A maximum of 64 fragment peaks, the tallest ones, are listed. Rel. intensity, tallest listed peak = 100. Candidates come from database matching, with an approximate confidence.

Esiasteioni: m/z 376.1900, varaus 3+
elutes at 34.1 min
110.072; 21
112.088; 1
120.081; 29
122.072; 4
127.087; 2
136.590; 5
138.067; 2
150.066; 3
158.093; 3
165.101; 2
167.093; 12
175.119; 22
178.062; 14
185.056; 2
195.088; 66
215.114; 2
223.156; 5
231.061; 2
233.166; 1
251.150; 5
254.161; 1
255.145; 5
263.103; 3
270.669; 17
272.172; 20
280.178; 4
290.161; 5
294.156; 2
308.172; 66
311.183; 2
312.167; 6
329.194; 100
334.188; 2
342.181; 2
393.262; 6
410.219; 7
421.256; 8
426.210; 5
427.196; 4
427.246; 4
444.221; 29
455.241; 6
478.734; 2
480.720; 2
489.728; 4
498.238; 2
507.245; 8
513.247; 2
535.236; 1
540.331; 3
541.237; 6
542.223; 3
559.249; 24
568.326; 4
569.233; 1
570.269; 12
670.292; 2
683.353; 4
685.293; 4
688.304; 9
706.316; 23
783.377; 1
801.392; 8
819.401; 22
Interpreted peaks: 110.072 imm H, 112.088 imm R-NH3, 120.081 imm F, 136.590 y2++, 158.093 y1-NH3+, 165.101 y3++, 167.093 int. GH-CO, 175.119 y1+, 195.088 int. GH, 223.156 int. HI-CO, 231.061 int. DD, 251.150 int. HI, 254.161 y2-H2O+, 255.145 y2-NH3+, 263.103 int. FD, 272.172 y2+, 280.178 a3+, 290.161 b3-H2O+, 308.172 b3+, 311.183 y3-H2O+, 312.167 y3-NH3+, 329.194 y3+, 342.181 b6++, 393.262 a4+, 421.256 b4+, 426.210 y4-H2O+, 427.196 y4-NH3+, 444.221 y4+, 455.241 int. GHIF, 478.734 y8++, 498.238 y9-H2O++, 507.245 y9++, 513.247 int. HIFD, 540.331 a5+, 541.237 y5-H2O+, 542.223 y5-NH3+, 559.249 y5+, 568.326 b5+, 683.353 b6+, 688.304 y6-H2O+, 706.316 y6+, 801.392 y7-H2O+, 819.401 y7+
Candidates, best first:
* LGHIFDDGPR | 0.90
Modifications: none
Molecular formula: C50H75N15O15
Calculated mass: 1125.5567 Da
Precursor error: -7.6 ppm
Share of listed intensity explained: 86%
Cleavages seen: 9 of 9
From protein: Methionine-R-sulfoxide reductase B3 (MSRB3, Q8IXL7)
Residues: 142-151
Taxon: Homo sapiens
Measured neutral mass: 1125.548 Da
Order not shown by the fragments: none

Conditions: Taxon: Homo sapiens. Dissociation method: HCD.